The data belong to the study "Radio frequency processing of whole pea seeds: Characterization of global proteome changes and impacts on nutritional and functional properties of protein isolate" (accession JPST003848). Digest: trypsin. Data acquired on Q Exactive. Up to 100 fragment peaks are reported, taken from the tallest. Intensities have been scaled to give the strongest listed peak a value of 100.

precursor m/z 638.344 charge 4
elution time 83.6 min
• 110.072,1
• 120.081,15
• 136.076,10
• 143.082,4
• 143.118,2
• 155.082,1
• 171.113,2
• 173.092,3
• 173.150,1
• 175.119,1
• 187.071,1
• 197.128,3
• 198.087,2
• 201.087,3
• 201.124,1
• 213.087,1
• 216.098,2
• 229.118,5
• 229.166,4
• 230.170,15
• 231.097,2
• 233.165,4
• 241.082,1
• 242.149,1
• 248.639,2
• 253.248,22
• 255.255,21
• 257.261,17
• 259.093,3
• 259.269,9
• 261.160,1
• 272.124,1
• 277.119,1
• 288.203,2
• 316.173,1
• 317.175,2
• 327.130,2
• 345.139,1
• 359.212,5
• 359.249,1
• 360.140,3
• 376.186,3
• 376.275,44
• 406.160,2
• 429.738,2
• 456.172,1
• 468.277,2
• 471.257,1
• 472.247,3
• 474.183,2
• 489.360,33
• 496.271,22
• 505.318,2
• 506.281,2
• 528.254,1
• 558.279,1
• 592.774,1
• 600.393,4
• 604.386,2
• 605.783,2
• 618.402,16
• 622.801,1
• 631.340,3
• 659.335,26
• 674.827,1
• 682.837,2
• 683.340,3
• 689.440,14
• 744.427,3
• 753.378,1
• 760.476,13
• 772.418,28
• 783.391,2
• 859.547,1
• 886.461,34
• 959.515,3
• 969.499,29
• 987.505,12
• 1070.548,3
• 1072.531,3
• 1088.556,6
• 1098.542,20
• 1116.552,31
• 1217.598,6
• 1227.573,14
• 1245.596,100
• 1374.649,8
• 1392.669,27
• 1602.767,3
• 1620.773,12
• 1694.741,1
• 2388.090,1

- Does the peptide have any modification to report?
  Yes, it carries a TMT 6/10/11-plex tag on the N-terminus and a TMT 6/10/11-plex tag on K18.

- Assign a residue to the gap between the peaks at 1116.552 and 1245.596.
  The gap equals 129.044 and corresponds to glutamate (E), which has a residue mass of 129.043.

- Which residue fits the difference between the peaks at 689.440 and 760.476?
  It works out to 71.036, which fits alanine (A) (residue mass 71.037).

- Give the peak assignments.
  110.07 -> imm(H) | 120.08 -> imm(F) | 136.08 -> imm(Y) | 143.08 -> internal AA | 143.12 -> internal AV-CO | 171.11 -> internal AV | 173.09 -> internal AE-CO | 187.07 -> internal DA | 198.09 -> internal NT-H2O | 201.09 -> internal AE | 201.12 -> internal ID-CO | 213.09 -> internal TE-H2O | 216.10 -> internal NT | 229.12 -> internal ID | 230.17 -> whole tag | 231.10 -> internal TE | 233.17 -> internal FI-CO | 241.08 -> internal EE-H2O | 242.15 -> internal AVA | 248.64 -> b(2) 2+ | 259.09 -> internal EE | 261.16 -> internal FI | 272.12 -> internal AAE | 277.12 -> internal EF | 327.13 -> internal NTE-H2O | 345.14 -> internal NTE | 359.21 -> b(1) | 359.25 -> y(1)-NH3 | 360.14 -> internal TEE | 376.19 -> internal FID | 376.28 -> y(1) | 406.16 -> internal EEF | 468.28 -> a(2) | 474.18 -> internal NTEE | 489.36 -> y(2) | 496.27 -> b(2) | 528.25 -> internal HYLN | 600.39 -> y(3)-H2O | 618.40 -> y(3) | 631.34 -> a(3) | 659.34 -> b(3) | 689.44 -> y(4) | 744.43 -> a(4) | 753.38 -> b(10) 2+ | 760.48 -> y(5) | 772.42 -> b(4) | 859.55 -> y(6) | 886.46 -> b(5) | 959.52 -> a(6) | 969.50 -> b(6)-H2O | 987.51 -> b(6) | 1088.56 -> a(7) | 1098.54 -> b(7)-H2O | 1116.55 -> b(7) | 1217.60 -> a(8) | 1227.57 -> b(8)-H2O | 1245.60 -> b(8) | 1374.65 -> b(9)-H2O | 1392.67 -> b(9) | 1602.77 -> b(11)-H2O | 1620.77 -> b(11)

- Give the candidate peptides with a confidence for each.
  [+229.1629]-EHYLNTEEFIDAVAAELK[+229.1629]
Chance of being right: 99%

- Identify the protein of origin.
  Isocitrate dehydrogenase [NADP] (Q6R6M7, Pisum sativum), residues 390 to 407; number of other genes with the same peptide: 1.

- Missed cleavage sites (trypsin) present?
  Missed cleavages: none.

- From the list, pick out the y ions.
  y1, y2, y3, y4, y5 and y6.

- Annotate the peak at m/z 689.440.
  The peak at m/z 689.440 is y(4): the last 4 residues (AELK), charge 1+.